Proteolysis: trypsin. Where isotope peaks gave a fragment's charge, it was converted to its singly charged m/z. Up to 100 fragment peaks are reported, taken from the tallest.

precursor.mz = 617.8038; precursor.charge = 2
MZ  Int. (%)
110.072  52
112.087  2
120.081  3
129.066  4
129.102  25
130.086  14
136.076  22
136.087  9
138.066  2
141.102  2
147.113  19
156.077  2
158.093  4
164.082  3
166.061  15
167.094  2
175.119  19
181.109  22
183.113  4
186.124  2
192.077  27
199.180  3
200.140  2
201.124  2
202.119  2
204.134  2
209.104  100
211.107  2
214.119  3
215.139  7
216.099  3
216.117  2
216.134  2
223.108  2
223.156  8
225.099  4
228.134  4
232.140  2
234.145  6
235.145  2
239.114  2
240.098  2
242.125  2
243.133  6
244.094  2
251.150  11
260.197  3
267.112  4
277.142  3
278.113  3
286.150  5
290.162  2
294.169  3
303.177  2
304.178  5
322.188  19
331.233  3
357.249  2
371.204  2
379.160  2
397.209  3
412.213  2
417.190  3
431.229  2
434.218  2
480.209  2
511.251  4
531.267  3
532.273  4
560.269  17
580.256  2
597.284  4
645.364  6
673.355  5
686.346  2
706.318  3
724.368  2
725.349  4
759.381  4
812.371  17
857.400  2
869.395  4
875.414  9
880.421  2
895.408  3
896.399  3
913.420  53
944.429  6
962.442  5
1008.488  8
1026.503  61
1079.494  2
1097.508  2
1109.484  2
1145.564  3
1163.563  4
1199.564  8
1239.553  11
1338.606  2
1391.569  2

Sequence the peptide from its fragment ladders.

A precursor at m/z 617.8038 with charge 2+ means a neutral mass of 1233.593 Da.

y series (read from the C-terminus; start 19.018, water plus a proton):
y1 175.119: +156.101 = R
y2 303.177: +128.058 = Q
y3 434.218: +131.041 = M
y4 597.284: +163.066 = Y
y6 812.371: +215.087 = maybe N + T, or Q + S; order not shown
y7 913.420: +101.049 = T
y8 1026.503: +113.083 = L/I
y9 1163.563: +137.060 = H
Whole peptide (MH+) minus the last y ion: 71.04 = A

b series | from N-terminus | start H+ (1.007):
b2 209.104: +208.097 = maybe A + H; order not shown
b3 322.188: +113.084 = L/I

Together the steps give AHLT<gap 215.087>YMQR, with each open stretch written as its mass. L is written for L/I.

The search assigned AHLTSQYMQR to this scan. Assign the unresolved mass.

SQ accounts for the 215.087 gap (calc. 215.091).
The peptide's calculated mass is 1233.592 Da.

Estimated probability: 99%
Fragment matches:
ion	m/z
imm(H)	110.072
imm(R-NH3)	112.087
imm(Y)	136.076
y1-NH3	158.093
y1	175.119
a2	181.109
b2	209.104
int LT	215.139
int SQ	216.099
int HL-CO	223.156
int HL	251.150
y2-NH3	286.150
y2	303.177
b3-H2O	304.178
b3	322.188
int SQY	379.160
y3-NH3	417.190
y3	434.218
int TSQY	480.209
y4-NH3	580.256
y4	597.284
y6	812.371
y7-H2O	895.408
y7-NH3	896.399
y7	913.420
y8-H2O	1008.488
y8	1026.503
y9	1163.563